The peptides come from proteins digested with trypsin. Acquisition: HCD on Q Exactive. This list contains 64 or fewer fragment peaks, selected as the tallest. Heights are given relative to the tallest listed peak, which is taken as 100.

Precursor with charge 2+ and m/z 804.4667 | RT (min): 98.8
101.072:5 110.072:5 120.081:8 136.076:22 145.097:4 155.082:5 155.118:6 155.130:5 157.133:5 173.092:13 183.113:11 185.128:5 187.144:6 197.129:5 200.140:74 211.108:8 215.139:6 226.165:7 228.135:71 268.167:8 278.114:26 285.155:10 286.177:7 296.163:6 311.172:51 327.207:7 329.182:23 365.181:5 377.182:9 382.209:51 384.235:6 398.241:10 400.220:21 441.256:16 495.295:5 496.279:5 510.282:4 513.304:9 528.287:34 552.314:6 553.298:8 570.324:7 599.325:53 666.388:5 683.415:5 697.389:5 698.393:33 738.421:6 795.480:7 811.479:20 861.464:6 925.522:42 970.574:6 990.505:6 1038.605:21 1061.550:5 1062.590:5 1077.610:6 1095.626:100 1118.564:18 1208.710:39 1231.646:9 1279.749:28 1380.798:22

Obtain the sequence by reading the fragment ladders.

With m/z 804.4667 and charge 2+, the precursor has a neutral mass of 1606.919 Da.

y series read C-terminus first; origin at water plus a proton (19.018):
y1 155.130: +136.112 = K(+8.01)
y2 226.165: +71.035 = A
y4 384.235: +158.070 = a gap that could be A + S, or G + T
y5 441.256: +57.021 = G
y6 528.287: +87.031 = S
y7 599.325: +71.038 = A
y8 698.393: +99.068 = V
y9 811.479: +113.086 = L/I
y10 925.522: +114.043 = N
y11 1038.605: +113.083 = L/I
y12 1095.626: +57.021 = G
y13 1208.710: +113.084 = L/I
y14 1279.749: +71.039 = A
y15 1380.798: +101.049 = T
Subtract the last y ion from the whole peptide (MH+): 227.13 = a gap that could be A + R, or L/I + N, or Q + V

The b series is read from the N-terminus and starts from a proton (1.007):
b2 228.135: +227.128 = a gap that could be A + R, or L/I + N, or Q + V
b3 329.182: +101.047 = T
b4 400.220: +71.038 = A
b5 513.304: +113.084 = L/I
b6 570.324: +57.020 = G
b7 683.415: +113.091 = L/I

Result: [227.128 Da]TALGLNLVASG[158.070 Da]AK(+8), incomplete where a mass is shown. Any L could be I.

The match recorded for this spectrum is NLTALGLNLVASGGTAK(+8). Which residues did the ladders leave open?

Gap 227.128 -> NL (227.127)
Gap 158.070 -> GT (158.069)
The peptide's calculated mass is 1606.913 Da.

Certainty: secure, 99%
Fragment matches: {"internal TA-CO": 145.10, "internal TA-H2O": 155.08, "y1+": 155.13, "internal AL-CO": 157.13, "internal TA": 173.09, "internal AL": 185.13, "internal LT-CO": 187.14, "internal LT-H2O": 197.13, "a2+": 200.14, "b2-NH3+": 211.11, "internal LT": 215.14, "y2+": 226.17, "b2+": 228.14, "internal LTA-H2O": 268.17, "internal GLN": 285.16, "internal LTA": 286.18, "b3-H2O+": 311.17, "b3+": 329.18, "b4-H2O+": 382.21, "y4+": 384.24, "internal LGLN": 398.24, "b4+": 400.22, "y5+": 441.26, "b5-H2O+": 495.30, "b5-NH3+": 496.28, "y6-H2O+": 510.28, "b5+": 513.30, "y6+": 528.29, "b6-H2O+": 552.31, "b6-NH3+": 553.30, "b6+": 570.32, "y7+": 599.33, "b7-NH3+": 666.39, "b7+": 683.42, "y8+": 698.39, "y9+": 811.48, "y10+": 925.52, "y11+": 1038.61, "y12-H2O+": 1077.61, "y12+": 1095.63, "y13+": 1208.71, "y14+": 1279.75, "y15+": 1380.80}